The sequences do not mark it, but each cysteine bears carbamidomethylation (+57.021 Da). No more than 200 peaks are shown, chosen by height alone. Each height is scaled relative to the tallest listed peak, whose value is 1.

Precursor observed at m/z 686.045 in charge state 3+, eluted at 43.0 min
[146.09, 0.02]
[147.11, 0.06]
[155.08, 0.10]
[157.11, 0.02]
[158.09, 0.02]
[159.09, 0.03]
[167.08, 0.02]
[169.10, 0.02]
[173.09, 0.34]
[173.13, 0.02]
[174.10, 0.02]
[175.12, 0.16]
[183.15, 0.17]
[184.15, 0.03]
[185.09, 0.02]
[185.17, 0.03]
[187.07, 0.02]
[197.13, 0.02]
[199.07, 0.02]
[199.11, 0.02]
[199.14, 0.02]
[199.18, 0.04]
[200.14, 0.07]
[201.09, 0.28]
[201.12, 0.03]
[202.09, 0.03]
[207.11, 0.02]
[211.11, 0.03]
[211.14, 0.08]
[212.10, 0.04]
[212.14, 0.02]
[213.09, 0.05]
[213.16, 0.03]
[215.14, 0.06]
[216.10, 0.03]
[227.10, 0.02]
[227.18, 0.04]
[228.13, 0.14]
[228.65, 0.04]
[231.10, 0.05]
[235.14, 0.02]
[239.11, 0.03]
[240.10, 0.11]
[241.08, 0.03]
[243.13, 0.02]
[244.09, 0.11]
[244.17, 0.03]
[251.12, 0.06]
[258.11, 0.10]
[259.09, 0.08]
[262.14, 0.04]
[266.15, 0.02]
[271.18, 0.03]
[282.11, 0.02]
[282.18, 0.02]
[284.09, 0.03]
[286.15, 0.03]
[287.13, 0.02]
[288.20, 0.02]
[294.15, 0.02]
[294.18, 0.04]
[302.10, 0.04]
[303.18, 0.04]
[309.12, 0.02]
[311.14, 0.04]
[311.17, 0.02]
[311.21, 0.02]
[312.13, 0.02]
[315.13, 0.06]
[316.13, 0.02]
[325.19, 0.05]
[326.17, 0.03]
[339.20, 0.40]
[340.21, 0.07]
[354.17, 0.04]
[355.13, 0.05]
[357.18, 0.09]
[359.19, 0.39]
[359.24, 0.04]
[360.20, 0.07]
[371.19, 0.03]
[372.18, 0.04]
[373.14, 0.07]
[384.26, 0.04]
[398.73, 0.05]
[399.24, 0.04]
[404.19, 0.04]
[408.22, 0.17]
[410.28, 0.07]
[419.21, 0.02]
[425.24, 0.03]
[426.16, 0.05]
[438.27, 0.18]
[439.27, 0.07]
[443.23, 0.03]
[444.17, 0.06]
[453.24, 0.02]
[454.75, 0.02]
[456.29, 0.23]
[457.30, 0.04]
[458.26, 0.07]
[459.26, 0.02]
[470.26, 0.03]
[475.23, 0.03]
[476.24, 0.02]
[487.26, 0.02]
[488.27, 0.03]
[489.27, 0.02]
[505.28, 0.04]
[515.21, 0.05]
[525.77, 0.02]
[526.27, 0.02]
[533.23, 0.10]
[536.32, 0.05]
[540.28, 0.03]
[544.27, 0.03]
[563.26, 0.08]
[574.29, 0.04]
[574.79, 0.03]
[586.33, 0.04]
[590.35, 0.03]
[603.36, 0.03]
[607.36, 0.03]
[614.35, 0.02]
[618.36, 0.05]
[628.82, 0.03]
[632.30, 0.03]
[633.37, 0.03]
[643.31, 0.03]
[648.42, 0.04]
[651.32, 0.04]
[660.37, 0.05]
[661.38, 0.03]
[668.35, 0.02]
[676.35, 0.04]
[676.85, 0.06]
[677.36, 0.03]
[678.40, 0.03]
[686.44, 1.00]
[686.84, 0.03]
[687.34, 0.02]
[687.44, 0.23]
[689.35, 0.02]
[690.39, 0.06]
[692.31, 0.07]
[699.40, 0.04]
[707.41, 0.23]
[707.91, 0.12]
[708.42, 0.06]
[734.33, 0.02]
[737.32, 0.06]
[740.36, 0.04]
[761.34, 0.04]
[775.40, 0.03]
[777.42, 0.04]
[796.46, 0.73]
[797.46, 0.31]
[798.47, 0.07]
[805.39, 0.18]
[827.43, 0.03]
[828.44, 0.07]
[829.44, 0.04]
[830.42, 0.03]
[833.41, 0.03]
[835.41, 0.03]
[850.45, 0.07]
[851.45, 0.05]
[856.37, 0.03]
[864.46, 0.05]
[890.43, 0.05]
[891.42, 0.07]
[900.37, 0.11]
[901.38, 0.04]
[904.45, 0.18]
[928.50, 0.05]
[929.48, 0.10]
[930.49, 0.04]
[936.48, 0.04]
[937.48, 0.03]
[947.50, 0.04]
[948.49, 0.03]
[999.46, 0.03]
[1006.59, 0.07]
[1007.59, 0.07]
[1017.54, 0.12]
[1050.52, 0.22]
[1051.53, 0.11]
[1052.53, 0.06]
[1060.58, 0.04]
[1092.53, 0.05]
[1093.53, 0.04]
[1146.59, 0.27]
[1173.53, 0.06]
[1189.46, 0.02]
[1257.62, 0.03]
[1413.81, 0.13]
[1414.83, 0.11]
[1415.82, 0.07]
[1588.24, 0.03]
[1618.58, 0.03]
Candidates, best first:
* AEGDAAKPPVNPIPLQVPDK (99%)
Modified residues: none | Molecular formula: C92H150N24O29 | Bonds covered: 18 of 19 | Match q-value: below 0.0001
Identified fragments: 796.46: y7; 339.20: PLQ internal; 359.19: y3; 173.09: a2; 797.46: y7 iso1; 201.09: b2; 707.41: y13++; 1050.52: b11; 438.27: PLQV internal; 408.22: PPVN internal; 1413.81: y13; 707.91: y13++ iso1; 244.09: GDA internal; 240.10: b3-H2O; 1051.53: b11 iso1; 258.11: b3; 439.27: PLQV internal iso1; 458.26: y4; 340.21: PLQ internal iso1; 360.20: y3 iso1; 1006.59: y9; 1007.59: y9 iso1; 373.14: b4; 798.47: y7 iso2; 315.13: GDAA internal; 708.42: y13++ iso2; 444.17: b5; 1052.53: b11 iso2; 147.11: y1; 398.73: y7++; 618.36: PPVNPI internal; 426.16: b5-H2O; 325.19: NPI internal; 355.13: b4-H2O; 515.21: b6; 294.18: PPV internal; 262.14: y2; 936.48: b10; 399.24: y7++ iso1; 574.29: b12++; 699.40: y6; 586.33: y5; 740.36: b8; 302.10: EGD internal; 505.28: PPVNP internal; 202.09: b2 iso1; 284.09: EGD-H2O internal; 937.48: b10 iso1; 574.79: b12++ iso1; 643.31: b7; 271.18: AAK internal; 311.17: PVN internal; 459.26: y4 iso1; 526.27: b11++ iso1; 419.21: b9++; 525.77: b11++; 174.10: a2 iso1; 316.13: GDAA internal iso1

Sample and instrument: The digest was prepared with trypsin. Fragmentation: HCD.